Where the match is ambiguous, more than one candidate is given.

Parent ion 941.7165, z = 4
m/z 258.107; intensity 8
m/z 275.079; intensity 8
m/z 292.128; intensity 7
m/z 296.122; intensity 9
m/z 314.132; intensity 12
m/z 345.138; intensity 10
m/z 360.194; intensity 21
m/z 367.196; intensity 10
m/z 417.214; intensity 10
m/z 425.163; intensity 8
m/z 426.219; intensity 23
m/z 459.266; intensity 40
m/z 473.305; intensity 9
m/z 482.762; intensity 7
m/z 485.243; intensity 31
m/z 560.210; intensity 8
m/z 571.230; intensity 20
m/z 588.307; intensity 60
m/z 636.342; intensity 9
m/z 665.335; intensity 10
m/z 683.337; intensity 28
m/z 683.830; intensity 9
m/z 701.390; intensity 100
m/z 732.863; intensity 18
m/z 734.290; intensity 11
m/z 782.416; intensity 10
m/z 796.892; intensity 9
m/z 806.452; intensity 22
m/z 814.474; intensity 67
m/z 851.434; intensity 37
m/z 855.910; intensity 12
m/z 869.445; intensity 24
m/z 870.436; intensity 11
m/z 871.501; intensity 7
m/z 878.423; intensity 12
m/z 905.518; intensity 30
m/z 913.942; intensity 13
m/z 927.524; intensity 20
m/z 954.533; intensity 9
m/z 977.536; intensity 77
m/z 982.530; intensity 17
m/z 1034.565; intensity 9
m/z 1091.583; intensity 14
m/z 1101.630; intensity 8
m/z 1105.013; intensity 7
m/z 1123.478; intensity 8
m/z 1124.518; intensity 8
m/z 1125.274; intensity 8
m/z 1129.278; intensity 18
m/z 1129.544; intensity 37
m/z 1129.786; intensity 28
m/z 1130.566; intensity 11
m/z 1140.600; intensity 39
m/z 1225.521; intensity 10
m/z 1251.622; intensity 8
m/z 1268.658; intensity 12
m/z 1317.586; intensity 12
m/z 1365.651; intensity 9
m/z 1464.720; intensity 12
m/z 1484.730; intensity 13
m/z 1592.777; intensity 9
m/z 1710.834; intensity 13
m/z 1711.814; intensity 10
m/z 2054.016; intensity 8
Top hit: VTQH[+57.0215]LGIVGEC[+57.0215]NVQYALNPESEQYYIIEVNAR [0.60]
Observed mass: 3762.837 Da
Identified fragments:
258.11: int. EQ
275.08: int. C[+57.0215]N
292.13: int. QY
296.12: int. PES-18
314.13: int. PES
345.14: int. SEQ
360.19: y3
459.27: y4
571.23: int. PESEQ
588.31: y5
636.34: b5
701.39: y6
732.86: b13(2+)
796.89: b14(2+)
806.45: b7
814.47: y7
855.91: y14(2+)
878.42: b15(2+)
905.52: b8
913.94: b16(2+)
977.54: y8
1091.58: b10
1140.60: y9
1268.66: y10
1365.65: b12
1464.72: b13
1484.73: y12
1592.78: b14
1710.83: y14
2054.02: b18

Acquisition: In terms of species, the sample is from Homo sapiens. The proteins underwent trypsin digestion. MS instrument: Q Exactive | fragmentation: HCD.